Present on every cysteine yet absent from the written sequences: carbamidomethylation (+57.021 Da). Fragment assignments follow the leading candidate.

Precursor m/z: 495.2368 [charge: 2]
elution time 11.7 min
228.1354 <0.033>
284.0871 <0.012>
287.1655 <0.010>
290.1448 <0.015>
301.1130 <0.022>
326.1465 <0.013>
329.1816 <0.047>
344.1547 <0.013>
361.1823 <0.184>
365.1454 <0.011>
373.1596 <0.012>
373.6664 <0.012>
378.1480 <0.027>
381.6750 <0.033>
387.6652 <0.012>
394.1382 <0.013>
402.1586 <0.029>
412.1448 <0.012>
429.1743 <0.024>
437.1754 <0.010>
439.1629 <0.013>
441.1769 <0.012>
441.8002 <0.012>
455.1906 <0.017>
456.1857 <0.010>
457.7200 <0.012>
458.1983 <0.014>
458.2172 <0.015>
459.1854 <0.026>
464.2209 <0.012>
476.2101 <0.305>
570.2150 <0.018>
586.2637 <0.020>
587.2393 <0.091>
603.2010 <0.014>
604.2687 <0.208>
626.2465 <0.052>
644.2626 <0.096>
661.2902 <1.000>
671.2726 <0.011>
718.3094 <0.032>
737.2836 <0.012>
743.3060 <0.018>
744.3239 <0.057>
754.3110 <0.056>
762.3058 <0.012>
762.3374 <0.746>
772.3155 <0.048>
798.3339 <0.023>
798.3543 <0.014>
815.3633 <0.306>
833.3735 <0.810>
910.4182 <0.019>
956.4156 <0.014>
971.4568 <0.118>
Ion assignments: {"y2 +DR": 290.1448, "y3 +A": 361.1823, "y4 +D": 476.2101, "y5 +Q": 604.2687, "y6 +G": 661.2902, "y7 +T": 762.3374, "y7^2": 381.6750, "y8 +A": 833.3735, "b3 +GVA": 228.1354, "b4 +T": 329.1816, "y3-17": 344.1547, "y4-18": 458.1983, "y4-17": 459.1854, "y5-18": 586.2637, "y5-17": 587.2393, "y6-17": 644.2626, "y7-18": 744.3239, "y7-17^2": 373.1596, "y9-18^2": 457.7200, "y9-17^2": 458.2172, "b9-17": 798.3339, "int(GQD)": 301.1130, "int(TGQD)": 402.1586}
Best candidate: GVATGQDADR, confident
Intensity explained: 80%
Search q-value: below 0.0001
From protein: Sodium bicarbonate cotransporter (CCNA_03624, A0A0H3CCP4)
Residues: 163-172
Taxon: Caulobacter vibrioides
Neutral mass: 988.459 Da
Residues whose order the peaks leave open: G1-V2, D9-R10

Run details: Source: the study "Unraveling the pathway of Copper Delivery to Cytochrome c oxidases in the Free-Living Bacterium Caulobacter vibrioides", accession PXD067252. Source organism: Caulobacter vibrioides NA1000. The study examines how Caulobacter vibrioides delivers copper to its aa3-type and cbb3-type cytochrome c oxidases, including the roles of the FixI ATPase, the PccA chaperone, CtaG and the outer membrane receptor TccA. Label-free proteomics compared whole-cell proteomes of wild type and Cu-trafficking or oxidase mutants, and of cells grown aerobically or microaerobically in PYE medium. Sample conditions: strain: NA1000; material: whole cells. Proteolytic enzyme: trypsin. The mass spectrometer used for acquisition was timsTOF Pro.